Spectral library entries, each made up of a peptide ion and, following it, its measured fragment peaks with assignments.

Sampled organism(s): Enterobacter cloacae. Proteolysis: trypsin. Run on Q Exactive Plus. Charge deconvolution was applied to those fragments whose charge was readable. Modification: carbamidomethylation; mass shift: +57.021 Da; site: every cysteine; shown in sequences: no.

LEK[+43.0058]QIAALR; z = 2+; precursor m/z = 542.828
84.045 12 immonium E-H2O
84.082 25
86.097 100 immonium L/I
87.056 5
101.072 10 immonium Q
102.056 12 immonium E
104.054 4
110.072 21
120.081 39
127.087 16
129.103 35
130.087 6
136.076 12
147.113 9
157.134 4
171.150 4
173.130 7
175.120 26 y1
183.113 10
187.108 6
191.118 7
197.129 6
201.124 20
215.140 28 a2
217.082 4
229.119 11
230.129 4
231.113 7
235.109 5
240.172 5
243.135 15 b2
244.094 4
248.140 4
283.141 9
288.204 8 y2
312.154 6
359.241 11 y3
397.210 4 b3-NH3
414.236 5 b3
430.279 34 y4
503.312 4
632.338 7
645.393 7
654.394 6 y6-NH3
667.903 15
668.396 4
671.423 43 y6
799.518 17
825.494 20 y7-NH3
842.528 11 y7
858.511 5
936.529 4
936.541 14
954.536 6 y8-NH3
1000.540 16
1035.611 11
1041.642 9
1099.606 14
1134.678 34
1198.677 39
1233.740 12
1297.745 6
1398.790 17
1449.817 8
Conf.: 90%